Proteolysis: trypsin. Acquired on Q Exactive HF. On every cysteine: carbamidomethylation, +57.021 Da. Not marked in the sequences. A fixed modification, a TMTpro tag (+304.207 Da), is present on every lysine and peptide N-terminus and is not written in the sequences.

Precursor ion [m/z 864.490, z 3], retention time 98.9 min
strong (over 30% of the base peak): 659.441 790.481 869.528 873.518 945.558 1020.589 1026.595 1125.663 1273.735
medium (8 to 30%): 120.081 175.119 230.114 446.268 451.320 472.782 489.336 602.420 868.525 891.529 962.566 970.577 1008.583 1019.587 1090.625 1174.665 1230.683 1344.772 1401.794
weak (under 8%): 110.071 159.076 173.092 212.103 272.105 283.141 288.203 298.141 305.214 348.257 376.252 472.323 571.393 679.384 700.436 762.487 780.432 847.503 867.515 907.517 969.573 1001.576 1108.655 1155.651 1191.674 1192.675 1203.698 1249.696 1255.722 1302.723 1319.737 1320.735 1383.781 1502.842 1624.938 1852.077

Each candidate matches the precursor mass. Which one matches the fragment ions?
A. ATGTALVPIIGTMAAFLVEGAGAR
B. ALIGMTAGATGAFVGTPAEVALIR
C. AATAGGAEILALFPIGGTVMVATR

Option B.

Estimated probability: 99%
Matched peaks: 120.081 is imm. F; 159.076 is int. TG; 173.092 is int. TA; 175.119 is y1; 212.103 is int. TAG-H2O; 230.114 is int. TAG; 288.203 is y2; 298.141 is int. PAE; 305.214 is cleaved tag; 348.257 is a1; 376.252 is b1; 472.323 is y4; 489.336 is b2; 571.393 is y5; 602.420 is b3; 659.441 is b4; 700.436 is y6; 762.487 is a5; 790.481 is b5; 868.525 is y8; 873.518 is b6-H2O; 891.529 is b6; 962.566 is b7; 969.573 is y9; 1001.576 is b8-H2O; 1008.583 is y10-H2O; 1019.587 is b8; 1026.595 is y10; 1090.625 is b9; 1125.663 is y11; 1191.674 is b10; 1230.683 is b11-H2O; 1319.737 is b12; 1320.735 is b12 isotope